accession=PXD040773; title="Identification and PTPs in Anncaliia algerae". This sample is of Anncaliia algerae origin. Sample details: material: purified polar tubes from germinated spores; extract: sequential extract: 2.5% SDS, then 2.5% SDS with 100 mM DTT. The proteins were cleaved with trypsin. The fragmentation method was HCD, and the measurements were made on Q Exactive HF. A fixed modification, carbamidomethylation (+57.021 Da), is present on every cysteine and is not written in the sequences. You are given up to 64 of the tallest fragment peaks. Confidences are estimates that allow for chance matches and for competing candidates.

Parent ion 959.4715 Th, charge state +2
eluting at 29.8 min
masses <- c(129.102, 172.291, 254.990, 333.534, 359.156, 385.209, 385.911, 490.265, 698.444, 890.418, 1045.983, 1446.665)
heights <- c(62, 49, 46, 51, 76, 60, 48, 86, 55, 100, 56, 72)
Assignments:
490.265 → y4
890.418 → y8
359.156 → b3
Peptide call: DKDISVEQLGIDDSIDR [60%]